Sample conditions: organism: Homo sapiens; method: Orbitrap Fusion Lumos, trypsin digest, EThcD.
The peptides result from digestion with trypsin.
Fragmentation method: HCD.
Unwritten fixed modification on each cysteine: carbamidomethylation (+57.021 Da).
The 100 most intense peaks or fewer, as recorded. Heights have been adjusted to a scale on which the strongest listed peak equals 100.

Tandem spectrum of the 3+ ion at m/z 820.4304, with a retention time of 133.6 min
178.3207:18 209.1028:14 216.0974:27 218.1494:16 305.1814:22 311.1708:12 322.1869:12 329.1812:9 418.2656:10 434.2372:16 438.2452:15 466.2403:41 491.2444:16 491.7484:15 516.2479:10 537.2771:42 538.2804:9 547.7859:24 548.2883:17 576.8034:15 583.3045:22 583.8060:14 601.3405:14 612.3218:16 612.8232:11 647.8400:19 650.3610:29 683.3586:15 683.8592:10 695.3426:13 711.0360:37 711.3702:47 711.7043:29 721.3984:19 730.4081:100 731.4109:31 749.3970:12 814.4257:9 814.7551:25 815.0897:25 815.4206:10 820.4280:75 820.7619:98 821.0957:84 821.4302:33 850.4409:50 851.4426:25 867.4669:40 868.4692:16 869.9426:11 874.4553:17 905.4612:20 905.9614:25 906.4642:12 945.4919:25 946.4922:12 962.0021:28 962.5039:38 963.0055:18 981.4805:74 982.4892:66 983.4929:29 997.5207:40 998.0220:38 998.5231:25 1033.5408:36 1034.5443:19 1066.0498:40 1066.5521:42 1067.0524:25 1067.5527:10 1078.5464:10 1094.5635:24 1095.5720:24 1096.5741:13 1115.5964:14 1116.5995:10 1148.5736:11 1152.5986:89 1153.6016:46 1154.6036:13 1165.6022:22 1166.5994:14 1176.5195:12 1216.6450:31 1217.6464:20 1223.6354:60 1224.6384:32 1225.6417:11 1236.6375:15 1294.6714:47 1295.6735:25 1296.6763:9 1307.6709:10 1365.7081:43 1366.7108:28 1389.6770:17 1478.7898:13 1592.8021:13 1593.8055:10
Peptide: NTLHALAEMLAAAGLDHPSQLSAK (0.99)
Modified residues: none | Chemical formula: C106H175N31O34S | Calculated monoisotopic mass: 2458.2638 Da | Matched intensity: 89% | Bonds covered: 18 of 23 | Order not shown by the fragments: N1-T2, L15-D16, P18-Q20, A23-K24
Fragment ions: [(730.41, "y7"), (820.76, "parent^3 13C"), (1152.60, "y11"), (821.10, "parent^3 13C2"), (820.43, "parent^3"), (981.48, "b9"), (982.49, "b9 13C"), (1223.64, "y12"), (850.44, "b8"), (1294.67, "y13"), (711.37, "y21^3 13C"), (1153.60, "y11 13C"), (1365.71, "y14"), (537.28, "b5"), (1066.55, "y21^2 13C"), (466.24, "b4"), (997.52, "y20^2"), (867.47, "y8"), (1066.05, "y21^2"), (998.02, "y20^2 13C"), (962.50, "y19^2 13C"), (711.04, "y21^3"), (821.43, "parent^3 13C3"), (1224.64, "y12 13C"), (731.41, "y7 13C"), (650.36, "b6"), (711.70, "y21^3 13C2"), (983.49, "b9 13C2"), (1366.71, "y14 13C"), (962.00, "y19^2"), (216.10, "b2"), (1295.67, "y13 13C"), (905.96, "y18^2 13C"), (998.52, "y20^2 13C2"), (1067.05, "y21^2 13C2"), (814.76, "parent-17^3"), (815.09, "parent-17^3 13C"), (851.44, "b8 13C"), (1095.57, "y10"), (547.79, "b10^2"), (1094.56, "b10"), (305.18, "y3"), (583.30, "b11^2"), (1165.60, "b11"), (905.46, "y18^2"), (647.84, "y13^2"), (721.40, "b7"), (963.01, "y19^2 13C2"), (548.29, "b10^2 13C"), (612.32, "y12^2"), (434.24, "y8^2"), (218.15, "y2"), (868.47, "y8 13C"), (491.24, "b9^2"), (491.75, "b9^2 13C"), (576.80, "y11^2"), (1236.64, "b12"), (438.25, "a4"), (683.36, "y14^2"), (583.81, "b11^2 13C"), (1166.60, "b11 13C"), (209.10, "int. HA"), (1592.80, "b16"), (1478.79, "y15"), (1096.57, "y10 13C"), (1154.60, "y11 13C2"), (311.17, "b3-18"), (906.46, "y18^2 13C2"), (322.19, "int. LHA"), (1225.64, "y12 13C2"), (869.94, "y17^2"), (1148.57, "b11-17"), (612.82, "y12^2 13C"), (815.42, "parent-17^3 13C2"), (1067.55, "y21^2 13C3"), (1078.55, "y10-17"), (418.27, "y4"), (1593.81, "b16 13C"), (1307.67, "b13"), (683.86, "y14^2 13C"), (538.28, "b5 13C"), (329.18, "b3"), (814.43, "parent-18^3"), (1296.68, "y13 13C2")]